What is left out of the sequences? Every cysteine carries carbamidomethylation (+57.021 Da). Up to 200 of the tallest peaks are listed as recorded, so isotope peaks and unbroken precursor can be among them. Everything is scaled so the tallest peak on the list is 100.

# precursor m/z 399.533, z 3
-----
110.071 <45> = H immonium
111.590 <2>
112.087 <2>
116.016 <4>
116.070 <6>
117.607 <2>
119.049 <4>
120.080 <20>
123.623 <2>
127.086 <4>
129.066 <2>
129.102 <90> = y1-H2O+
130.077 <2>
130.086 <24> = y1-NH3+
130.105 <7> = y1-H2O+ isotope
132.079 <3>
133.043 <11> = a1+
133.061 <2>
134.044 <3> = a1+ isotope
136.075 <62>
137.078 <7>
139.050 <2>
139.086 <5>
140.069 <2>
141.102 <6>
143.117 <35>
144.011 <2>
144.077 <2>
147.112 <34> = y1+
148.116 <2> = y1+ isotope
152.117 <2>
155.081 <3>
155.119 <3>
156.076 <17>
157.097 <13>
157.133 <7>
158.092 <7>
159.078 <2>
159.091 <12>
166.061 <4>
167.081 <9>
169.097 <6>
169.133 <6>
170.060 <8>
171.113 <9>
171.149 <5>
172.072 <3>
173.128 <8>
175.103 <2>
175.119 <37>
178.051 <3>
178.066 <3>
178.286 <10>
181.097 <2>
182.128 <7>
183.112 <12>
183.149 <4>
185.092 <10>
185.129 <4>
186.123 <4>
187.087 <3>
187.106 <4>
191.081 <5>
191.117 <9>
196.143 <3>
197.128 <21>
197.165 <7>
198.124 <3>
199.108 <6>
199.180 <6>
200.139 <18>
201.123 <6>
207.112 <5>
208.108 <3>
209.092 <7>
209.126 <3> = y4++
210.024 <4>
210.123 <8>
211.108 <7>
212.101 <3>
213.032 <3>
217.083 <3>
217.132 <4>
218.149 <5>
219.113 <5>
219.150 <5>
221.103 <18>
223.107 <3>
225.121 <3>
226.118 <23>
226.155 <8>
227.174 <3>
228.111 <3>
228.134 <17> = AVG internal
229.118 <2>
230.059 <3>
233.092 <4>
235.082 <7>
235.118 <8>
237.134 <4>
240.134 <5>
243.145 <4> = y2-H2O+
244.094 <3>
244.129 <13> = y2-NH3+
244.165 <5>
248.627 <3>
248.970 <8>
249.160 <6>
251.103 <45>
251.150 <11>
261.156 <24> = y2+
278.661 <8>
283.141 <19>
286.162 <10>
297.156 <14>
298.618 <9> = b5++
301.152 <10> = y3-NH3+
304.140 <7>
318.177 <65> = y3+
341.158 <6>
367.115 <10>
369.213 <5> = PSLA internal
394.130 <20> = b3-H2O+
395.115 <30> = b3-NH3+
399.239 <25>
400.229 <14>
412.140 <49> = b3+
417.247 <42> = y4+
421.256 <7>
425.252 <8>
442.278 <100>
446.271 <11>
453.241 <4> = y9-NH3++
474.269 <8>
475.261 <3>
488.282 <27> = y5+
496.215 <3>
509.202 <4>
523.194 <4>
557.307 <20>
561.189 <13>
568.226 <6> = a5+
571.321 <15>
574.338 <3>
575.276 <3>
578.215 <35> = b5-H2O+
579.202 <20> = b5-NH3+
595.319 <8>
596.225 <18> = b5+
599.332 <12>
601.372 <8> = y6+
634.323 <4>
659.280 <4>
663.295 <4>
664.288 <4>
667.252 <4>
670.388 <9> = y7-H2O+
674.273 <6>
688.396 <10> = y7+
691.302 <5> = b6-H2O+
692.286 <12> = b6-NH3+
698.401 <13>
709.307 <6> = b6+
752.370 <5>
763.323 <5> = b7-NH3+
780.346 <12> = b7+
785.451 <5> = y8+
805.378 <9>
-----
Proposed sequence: CNHPSLAVGNK
How sure: 0.99
Modified residues: only the fixed ones; Theoretical neutral mass: 1195.5768 Da; Intensity explained: 38%; Protein match: Nucleolar protein 14 (Nop14, Q8R3N1); Location: 460-470; Species: Mus musculus; Precursor neutral mass: 1195.577 Da; Order not shown by the fragments: C1-H3

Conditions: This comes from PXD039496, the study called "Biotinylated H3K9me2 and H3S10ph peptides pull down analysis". The sample analysed here came from Mus musculus. Conditions of this sample: strain: EGFP-SSC cell line; material: spermatogonial stem cell lysate; treatment: H3S10ph peptide bait; time: 48 h differentiation co-culture; extract: biotin-streptavidin peptide pull-down, on-bead digest. The protease here was trypsin. Run on Orbitrap Fusion Lumos. Fragment m/z values are singly charged equivalents where a charge could be assigned, and as recorded otherwise.